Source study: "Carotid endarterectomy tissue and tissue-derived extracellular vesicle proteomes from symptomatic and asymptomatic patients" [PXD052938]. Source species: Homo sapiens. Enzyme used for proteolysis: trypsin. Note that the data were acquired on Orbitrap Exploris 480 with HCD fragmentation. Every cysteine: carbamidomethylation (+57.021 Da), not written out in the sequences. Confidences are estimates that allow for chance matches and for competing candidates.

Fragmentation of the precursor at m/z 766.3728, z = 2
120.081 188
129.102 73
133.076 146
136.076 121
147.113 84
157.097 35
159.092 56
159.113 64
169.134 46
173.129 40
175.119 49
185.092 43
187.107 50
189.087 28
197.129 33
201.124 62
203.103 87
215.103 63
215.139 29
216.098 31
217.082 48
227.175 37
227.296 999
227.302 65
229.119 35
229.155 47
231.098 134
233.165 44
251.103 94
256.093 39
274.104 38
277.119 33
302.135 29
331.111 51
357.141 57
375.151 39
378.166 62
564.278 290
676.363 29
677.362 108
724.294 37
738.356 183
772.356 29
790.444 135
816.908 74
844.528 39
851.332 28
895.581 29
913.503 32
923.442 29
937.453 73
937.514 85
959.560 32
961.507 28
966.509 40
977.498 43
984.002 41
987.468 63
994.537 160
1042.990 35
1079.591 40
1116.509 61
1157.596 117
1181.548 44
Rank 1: DTGTYGFLLPERY
Probability correct: 99%
Elemental formula: C71H102N16O22; Calculated monoisotopic mass: 1530.7355 Da; Mass error: -2.9 ppm; Explained intensity: 29%; Bond coverage: 8 of 12; Protein match: Carboxypeptidase B2 (CPB2, Q96IY4); Residues: 388-400; Observed mass: 1530.731 Da; Peptide ends: one end was not made by the enzyme; Residues the ladder does not order: D1-T2, P10-Y13
Ion assignments:
564.278: y4
677.362: y5
790.444: y6
937.514: y7
994.537: y8
1157.596: y9
217.082: b2
274.104: b3
375.151: b4
256.093: b3-18
357.141: b4-18
724.294: b7-18
189.087: a2
120.081: imm. F
136.076: imm. Y